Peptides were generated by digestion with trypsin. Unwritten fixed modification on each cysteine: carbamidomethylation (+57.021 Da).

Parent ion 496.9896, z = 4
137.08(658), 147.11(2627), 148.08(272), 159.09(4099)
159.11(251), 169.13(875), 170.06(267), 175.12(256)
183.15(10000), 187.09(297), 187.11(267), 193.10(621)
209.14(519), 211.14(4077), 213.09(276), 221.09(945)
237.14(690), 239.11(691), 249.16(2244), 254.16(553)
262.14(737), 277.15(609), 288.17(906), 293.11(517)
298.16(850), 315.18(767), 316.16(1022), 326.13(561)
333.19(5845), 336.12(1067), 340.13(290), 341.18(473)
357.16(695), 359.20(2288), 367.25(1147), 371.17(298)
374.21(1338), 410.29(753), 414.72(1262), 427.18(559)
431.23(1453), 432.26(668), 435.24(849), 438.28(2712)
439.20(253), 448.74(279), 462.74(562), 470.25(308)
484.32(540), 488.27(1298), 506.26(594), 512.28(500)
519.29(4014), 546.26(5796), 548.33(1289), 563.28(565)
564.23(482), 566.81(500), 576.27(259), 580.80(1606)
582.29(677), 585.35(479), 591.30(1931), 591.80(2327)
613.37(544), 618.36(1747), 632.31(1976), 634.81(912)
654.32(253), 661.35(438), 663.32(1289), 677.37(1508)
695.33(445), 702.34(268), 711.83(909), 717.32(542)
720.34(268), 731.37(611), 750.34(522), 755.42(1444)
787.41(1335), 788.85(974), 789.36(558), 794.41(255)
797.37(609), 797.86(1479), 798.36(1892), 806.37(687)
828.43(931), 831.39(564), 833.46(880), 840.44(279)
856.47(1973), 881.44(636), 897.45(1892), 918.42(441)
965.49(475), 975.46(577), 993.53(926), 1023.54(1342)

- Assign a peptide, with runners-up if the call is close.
  PLYGDNGSGMHTHVSVWK, probability 0.99

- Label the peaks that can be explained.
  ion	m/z
y1 +K	147.11
y2 +W	333.19
y3 +V	432.26
y4 +S	519.29
y5 +V	618.36
y6 +H	755.42
y7 +T	856.47
y8 +H	993.53
y10++ +GM	591.30
y11++ +S	634.81
y13++ +NG	720.34
y15++ +GD	806.37
b2 +PL	211.14
b3 +Y	374.21
b4 +G	431.23
b5 +D	546.26
b7 +NG	717.32
y2-H2O	315.18
y2-NH3	316.16
y8-H2O++	488.27
y10-H2O++	582.29
y12-H2O++	654.32
y13-NH3++	711.83
y15-H2O++	797.37
y15-NH3++	797.86
a2	183.15
int VS-CO	159.11
int VS	187.11
int YG-CO	193.10
int HV-CO	209.14
int YG	221.09
int HV	237.14
int HT	239.11
int LY-CO	249.16
int LY	277.15
int GMH	326.13
int YGD	336.12
int GMHT	427.18
W immonium	159.09
y10++ 13C	591.80
y15-NH3++ 13C	798.36

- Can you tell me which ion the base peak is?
  m/z 183.15 = a2; the first 2 residues (PL), charge 1+, minus CO.

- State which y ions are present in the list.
  y1, y2, y3, y4, y5, y6, y7, y8, y10, y11, y13 and y15.

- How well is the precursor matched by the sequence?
  Compared with the calculated m/z (496.9888), the error amounts to +1.6 ppm.

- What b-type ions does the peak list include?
  b2, b3, b4, b5 and b7.